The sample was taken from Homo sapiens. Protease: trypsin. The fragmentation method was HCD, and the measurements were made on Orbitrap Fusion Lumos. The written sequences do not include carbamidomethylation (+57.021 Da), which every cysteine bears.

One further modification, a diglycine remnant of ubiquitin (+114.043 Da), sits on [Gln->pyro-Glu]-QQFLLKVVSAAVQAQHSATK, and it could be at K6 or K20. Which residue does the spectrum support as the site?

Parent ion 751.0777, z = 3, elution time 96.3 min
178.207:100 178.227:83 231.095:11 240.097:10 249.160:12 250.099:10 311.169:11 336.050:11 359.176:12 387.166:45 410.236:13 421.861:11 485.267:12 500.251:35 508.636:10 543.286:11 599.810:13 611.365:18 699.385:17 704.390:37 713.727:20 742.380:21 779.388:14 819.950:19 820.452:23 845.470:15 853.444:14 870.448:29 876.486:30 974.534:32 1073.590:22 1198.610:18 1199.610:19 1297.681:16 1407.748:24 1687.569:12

It is K6, and not K20, that fits y7 at 742.380, y8 at 870.448 and y12 at 1198.610. K6 is the modified position, so the peptide reads [Gln->pyro-Glu]-QQFLLK[GG]VVSAAVQAQHSATK.

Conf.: 99%
Identified fragments: 240.10 b2, 359.18 a3, 387.17 b3, 485.27 y9^2+, 500.25 b4, 543.29 y5, 599.81 y12^2+, 742.38 y7, 819.95 y15^2+, 820.45 y15^2+ 13C, 870.45 y8, 876.49 y16^2+, 1198.61 y12, 1199.61 y12 13C, 1297.68 y13